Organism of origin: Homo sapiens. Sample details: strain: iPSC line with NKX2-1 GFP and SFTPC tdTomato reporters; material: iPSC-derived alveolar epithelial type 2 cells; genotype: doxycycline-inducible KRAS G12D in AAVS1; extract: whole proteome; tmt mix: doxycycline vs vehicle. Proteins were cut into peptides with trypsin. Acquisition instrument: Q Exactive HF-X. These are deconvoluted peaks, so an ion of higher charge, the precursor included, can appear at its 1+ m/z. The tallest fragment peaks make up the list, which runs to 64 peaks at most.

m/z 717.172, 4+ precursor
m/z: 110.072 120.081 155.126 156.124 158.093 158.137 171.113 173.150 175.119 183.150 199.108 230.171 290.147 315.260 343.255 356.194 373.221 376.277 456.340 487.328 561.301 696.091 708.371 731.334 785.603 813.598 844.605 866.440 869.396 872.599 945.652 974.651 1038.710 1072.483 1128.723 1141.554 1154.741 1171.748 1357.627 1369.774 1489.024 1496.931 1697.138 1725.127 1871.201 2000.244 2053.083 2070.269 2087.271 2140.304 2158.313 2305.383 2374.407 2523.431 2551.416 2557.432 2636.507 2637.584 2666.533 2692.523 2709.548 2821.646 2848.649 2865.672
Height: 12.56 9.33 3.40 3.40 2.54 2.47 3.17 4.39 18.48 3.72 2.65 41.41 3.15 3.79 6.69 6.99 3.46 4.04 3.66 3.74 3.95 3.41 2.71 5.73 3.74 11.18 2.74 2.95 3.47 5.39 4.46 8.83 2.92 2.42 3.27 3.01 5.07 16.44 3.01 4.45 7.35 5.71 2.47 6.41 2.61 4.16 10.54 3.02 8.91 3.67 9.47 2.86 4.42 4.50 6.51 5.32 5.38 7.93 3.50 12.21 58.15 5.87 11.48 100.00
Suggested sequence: [TMT6plex]-ILK[TMT6plex]PQLK[TMT6plex]SESSTSAFSTPTR, confident
Modified residues: a TMT 6/10/11-plex tag on the N-terminus, a TMT 6/10/11-plex tag on K3 and a TMT 6/10/11-plex tag on K7
Elemental formula: C119[13C]12H220N29[15N]3O38
Calculated monoisotopic mass: 2864.6580 Da
Intensity explained: 54%
Backbone bonds with an ion: 12 of 19
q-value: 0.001
Protein: PH-interacting protein (PHIP, Q8WWQ0)
Location: 1464-1483
Species: Homo sapiens
Measured neutral mass: 2864.659 Da
Order not shown by the fragments: P4-Q5, L6-K7, S8-E9, S10-T12, S16-T17, P18-T19
Peak assignments: y1 at 175.12; y3 at 373.22; y5 at 561.30; y6 at 708.37; y8 at 866.44; y11 at 1141.55; y13 at 1357.63; y17 at 2053.08; y19 at 2523.43; b1 at 343.26; b2 at 456.34; b3 at 813.60; b5 at 1038.71; b9 at 1725.13; b12 at 2000.24; b13 at 2087.27; b14 at 2158.31; b15 at 2305.38; y1-NH3 at 158.09; y3-NH3 at 356.19; b14-H2O at 2140.30; b16-H2O at 2374.41; a1 at 315.26; a3 at 785.60; a9 at 1697.14; parent at 2865.67; imm(F) at 120.08; cleaved tag at 230.17